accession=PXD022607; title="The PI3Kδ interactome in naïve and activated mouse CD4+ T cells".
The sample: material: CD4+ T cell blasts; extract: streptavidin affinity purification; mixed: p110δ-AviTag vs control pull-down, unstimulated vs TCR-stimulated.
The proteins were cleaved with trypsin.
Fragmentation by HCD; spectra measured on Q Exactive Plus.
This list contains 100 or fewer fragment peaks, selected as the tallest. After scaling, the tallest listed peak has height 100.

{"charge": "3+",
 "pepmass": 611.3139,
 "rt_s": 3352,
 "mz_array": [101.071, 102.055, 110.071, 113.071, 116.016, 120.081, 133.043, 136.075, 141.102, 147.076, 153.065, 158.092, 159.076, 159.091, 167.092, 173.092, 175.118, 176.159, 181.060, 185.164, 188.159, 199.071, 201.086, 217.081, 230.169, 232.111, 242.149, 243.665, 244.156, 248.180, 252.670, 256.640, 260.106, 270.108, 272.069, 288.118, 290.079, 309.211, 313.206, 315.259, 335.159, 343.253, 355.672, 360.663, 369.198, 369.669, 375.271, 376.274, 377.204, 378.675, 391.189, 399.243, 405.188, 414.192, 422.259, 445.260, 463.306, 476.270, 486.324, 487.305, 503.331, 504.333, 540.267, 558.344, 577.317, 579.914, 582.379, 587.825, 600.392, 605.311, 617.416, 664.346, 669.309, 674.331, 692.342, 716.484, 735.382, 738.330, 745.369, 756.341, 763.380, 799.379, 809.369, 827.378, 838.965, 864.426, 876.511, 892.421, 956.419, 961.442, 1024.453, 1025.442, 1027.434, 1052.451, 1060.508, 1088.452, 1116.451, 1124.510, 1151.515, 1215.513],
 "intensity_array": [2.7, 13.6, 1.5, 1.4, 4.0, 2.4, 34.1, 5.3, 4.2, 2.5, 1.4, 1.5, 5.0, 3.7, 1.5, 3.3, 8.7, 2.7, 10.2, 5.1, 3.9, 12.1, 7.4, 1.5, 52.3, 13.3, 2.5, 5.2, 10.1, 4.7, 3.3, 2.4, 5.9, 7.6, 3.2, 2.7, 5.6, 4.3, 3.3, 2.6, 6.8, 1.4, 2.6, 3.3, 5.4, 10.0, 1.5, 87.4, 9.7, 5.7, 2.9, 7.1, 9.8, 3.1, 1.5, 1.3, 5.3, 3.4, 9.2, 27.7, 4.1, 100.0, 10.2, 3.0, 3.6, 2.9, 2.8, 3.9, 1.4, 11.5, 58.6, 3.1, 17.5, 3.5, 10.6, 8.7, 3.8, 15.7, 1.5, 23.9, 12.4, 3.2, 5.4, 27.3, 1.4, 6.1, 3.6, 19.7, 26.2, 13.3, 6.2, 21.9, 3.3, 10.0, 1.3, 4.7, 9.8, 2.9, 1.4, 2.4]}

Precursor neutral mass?
First m/z − 1.00728, then × 3: 1830.920 Da.

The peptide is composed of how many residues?
Residues: 11.

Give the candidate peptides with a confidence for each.
[TMT6plex]-M[Oxidation]YESAEC[Carbamidomethyl]VIQK[TMT6plex] (near certain, 99%)

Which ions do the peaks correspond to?
376.274 = y1, 504.333 = y2, 252.670 = y2^2+, 617.416 = y3, 309.211 = y3^2+, 716.484 = y4, 876.511 = y5, 377.204 = b1, 540.267 = b2, 669.309 = b3, 756.341 = b4, 827.378 = b5, 956.419 = b6, 1116.451 = b7, 1215.513 = b8, 486.324 = y2-H2O, 487.305 = y2-NH3, 244.156 = y2-NH3^2+, 600.392 = y3-NH3, 476.270 = b2-CH4SO, 692.342 = b4-CH4SO, 738.330 = b4-H2O, 763.380 = b5-CH4SO, 809.369 = b5-H2O, 892.421 = b6-CH4SO, 1052.451 = b7-CH4SO, 1151.515 = b8-CH4SO, 799.379 = a5, 1088.452 = a7, 605.311 = prec-H2O^3+, 159.076 = internal SA, 173.092 = internal AE-CO, 199.071 = internal ES-H2O, 201.086 = internal AE, 217.081 = internal ES, 232.111 = internal C[Carbamidomethyl]V-CO, 242.149 = internal IQ, 260.106 = internal C[Carbamidomethyl]V, 270.108 = internal ESA-H2O, 272.069 = internal EC[Carbamidomethyl]-H2O, 288.118 = internal ESA, 290.079 = internal EC[Carbamidomethyl], 101.071 = Q immonium, 102.055 = E immonium, 133.043 = C(cam) immonium, 136.075 = Y immonium, 230.169 = intact tag